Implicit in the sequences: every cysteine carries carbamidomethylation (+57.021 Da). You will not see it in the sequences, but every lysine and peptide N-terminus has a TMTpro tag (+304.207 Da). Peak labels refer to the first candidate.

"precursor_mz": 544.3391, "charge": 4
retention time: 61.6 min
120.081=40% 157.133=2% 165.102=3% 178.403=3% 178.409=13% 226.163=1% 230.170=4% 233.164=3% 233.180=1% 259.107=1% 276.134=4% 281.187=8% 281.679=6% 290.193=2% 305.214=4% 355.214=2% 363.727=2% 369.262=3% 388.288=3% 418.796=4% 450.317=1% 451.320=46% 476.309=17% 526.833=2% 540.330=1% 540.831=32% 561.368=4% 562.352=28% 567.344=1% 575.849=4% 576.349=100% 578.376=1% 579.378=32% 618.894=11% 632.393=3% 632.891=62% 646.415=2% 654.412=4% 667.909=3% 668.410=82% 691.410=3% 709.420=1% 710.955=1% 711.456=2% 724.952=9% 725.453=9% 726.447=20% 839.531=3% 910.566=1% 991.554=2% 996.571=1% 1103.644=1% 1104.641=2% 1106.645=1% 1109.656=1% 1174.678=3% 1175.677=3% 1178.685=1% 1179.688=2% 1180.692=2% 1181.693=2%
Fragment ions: y1 +K at 451.320; y1 2+ at 226.163; y2 +Q at 579.378; y2 2+ at 290.193; y3 +F at 726.447; y3 2+ at 363.727; y4 +L at 839.531; y5 +A at 910.566; b1 2+ +K at 369.262; b2 2+ +V at 418.796; b3 2+ +D at 476.309; b4 2+ +E at 540.831; b5 2+ +A at 576.349; b6 2+ +I at 632.891; b7 2+ +A at 668.410; b8 2+ +L at 724.952; y2-H2O at 561.368; y2-NH3 at 562.352; y2-NH3 2+ at 281.679; y3-NH3 at 709.420; y3-NH3 2+ at 355.214; b5-H2O 2+ at 567.344; precursor 3+ at 725.453; internal-FQ at 276.134; immonium F at 120.081; whole tag at 305.214
Interpretation: KVDEAIALFQK
Confidence: 99%
Modified residues: only the fixed ones; Monoisotopic mass: 2173.3292 Da; Precursor error: -0.9 ppm; Intensity explained: 84%; Backbone bonds with an ion: 10 of 10; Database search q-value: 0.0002; Neutral mass: 2173.327 Da

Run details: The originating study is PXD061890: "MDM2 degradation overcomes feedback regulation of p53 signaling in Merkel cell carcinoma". The specimen is from Homo sapiens. Protein digestion was performed with trypsin. Measured on Orbitrap Fusion Lumos (HCD).